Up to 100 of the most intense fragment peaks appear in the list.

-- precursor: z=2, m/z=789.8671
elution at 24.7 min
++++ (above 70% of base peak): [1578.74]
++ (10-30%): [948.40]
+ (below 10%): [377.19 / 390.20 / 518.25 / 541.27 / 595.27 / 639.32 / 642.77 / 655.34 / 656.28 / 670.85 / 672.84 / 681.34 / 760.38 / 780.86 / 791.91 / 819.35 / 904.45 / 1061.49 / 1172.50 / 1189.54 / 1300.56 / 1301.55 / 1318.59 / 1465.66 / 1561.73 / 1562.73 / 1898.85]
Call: LFEQLEYDEQHK 99%
Molecular formula: C71H103N17O24; Calculated mass: 1577.7362 Da; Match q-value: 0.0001; Source protein: SET domain-containing protein (PDIGIT_LOCUS10251, A0A9W4XML9); Precursor neutral mass: 1577.720 Da; Residues the ladder does not order: Y7-D8, E9-K12
Matched peaks: 1578.74 precursor | 948.40 y(7) | 819.35 y(6) | 1061.49 y(8) | 1318.59 y(10) | 1465.66 y(11) | 1172.50 y(9)-NH3 | 518.25 b(4) | 1300.56 y(10)-H2O | 1189.54 y(9) | 541.27 y(4) | 390.20 b(3) | 760.38 b(6) | 780.86 precursor-H2O++ | 595.27 y(9)++ | 1301.55 y(10)-NH3

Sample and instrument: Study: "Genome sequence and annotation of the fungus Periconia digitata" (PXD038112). The specimen is from Periconia digitata. Conditions of this sample: strain: Y3 (CNCM I-4278); material: mycelium. Digestion protease: trypsin. Recorded on timsTOF Pro.